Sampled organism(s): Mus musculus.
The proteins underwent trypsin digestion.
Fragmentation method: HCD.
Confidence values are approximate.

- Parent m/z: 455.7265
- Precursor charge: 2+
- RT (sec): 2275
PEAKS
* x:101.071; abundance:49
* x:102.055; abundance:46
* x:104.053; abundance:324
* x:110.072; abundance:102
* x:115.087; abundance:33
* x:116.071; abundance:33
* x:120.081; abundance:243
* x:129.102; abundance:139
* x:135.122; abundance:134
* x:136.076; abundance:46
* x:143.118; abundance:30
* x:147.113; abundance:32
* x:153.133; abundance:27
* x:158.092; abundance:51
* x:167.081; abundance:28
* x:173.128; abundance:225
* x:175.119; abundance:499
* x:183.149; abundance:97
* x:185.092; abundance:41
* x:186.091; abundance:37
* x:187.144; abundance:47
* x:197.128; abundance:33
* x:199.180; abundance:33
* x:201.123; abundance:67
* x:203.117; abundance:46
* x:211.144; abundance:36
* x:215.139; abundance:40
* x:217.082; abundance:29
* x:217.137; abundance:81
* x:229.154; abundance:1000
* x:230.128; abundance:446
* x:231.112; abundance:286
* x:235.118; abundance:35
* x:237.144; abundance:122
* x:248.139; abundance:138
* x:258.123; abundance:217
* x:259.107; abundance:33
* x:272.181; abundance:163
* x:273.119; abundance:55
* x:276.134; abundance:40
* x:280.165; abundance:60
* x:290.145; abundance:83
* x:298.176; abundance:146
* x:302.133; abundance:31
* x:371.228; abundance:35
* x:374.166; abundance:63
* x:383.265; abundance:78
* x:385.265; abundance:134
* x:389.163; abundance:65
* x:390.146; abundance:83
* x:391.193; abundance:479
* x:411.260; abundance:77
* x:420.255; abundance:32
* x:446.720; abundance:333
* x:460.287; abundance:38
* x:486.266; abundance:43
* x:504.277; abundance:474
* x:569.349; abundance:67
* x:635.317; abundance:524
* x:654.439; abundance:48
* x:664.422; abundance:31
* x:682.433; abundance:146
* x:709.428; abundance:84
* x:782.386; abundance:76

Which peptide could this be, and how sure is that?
{"QFMLTDR": "confident"}

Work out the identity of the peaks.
{"101.07": "a1", "104.05": "immonium M", "120.08": "immonium F", "158.09": "y1-NH3", "175.12": "y1", "187.14": "LT-CO internal", "197.13": "LT-H2O internal", "215.14": "LT internal", "217.08": "TD internal", "248.14": "a2", "258.12": "b2-H2O", "259.11": "b2-NH3", "273.12": "y2-NH3", "276.13": "b2", "290.15": "y2", "374.17": "y3-NH3", "389.16": "b3-H2O", "390.15": "b3-NH3", "391.19": "y3", "446.72": "parent-H2O²⁺", "486.27": "y4-H2O", "504.28": "y4", "635.32": "y5", "782.39": "y6"}

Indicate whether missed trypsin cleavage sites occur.
Count: 0.

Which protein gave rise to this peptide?
Myosin-2 (Myh2, G3UW82), residues 164 to 170; number of other genes with the same peptide: 5.

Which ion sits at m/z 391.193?
The ion y3 accounts for m/z 391.193: the last 3 residues (TDR), charge 1+.